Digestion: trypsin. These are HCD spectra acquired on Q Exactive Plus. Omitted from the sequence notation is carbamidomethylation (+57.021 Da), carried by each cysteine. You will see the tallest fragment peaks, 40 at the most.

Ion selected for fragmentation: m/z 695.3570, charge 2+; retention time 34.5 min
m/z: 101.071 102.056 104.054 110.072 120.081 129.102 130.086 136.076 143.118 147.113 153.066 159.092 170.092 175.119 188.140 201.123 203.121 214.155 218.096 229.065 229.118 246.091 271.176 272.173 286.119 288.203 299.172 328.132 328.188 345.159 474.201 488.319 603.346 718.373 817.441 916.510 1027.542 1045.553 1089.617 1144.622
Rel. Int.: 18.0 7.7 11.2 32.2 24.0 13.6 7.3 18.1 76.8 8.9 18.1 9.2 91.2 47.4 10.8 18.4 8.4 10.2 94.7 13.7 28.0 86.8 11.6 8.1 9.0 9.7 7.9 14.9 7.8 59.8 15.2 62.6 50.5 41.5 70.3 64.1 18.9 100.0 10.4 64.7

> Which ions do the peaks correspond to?
1045.553 → y9
218.096 → a2
246.091 → b2
817.441 → y7
1144.622 → y10
916.510 → y8
488.319 → y4
345.159 → b3
603.346 → y5
175.119 → y1
718.373 → y6
229.118 → int. VE
1027.542 → y9-H2O
201.123 → int. SI
474.201 → b4
328.132 → b3-NH3
229.065 → b2-NH3
271.176 → y2-NH3
104.054 → M immonium
288.203 → y2
328.188 → int. VEV
102.056 → E immonium

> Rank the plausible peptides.
NMVEVVDDSIIR, probability 0.99

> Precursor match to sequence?
The calculated value is m/z 695.3558, and the resulting error is +1.8 ppm.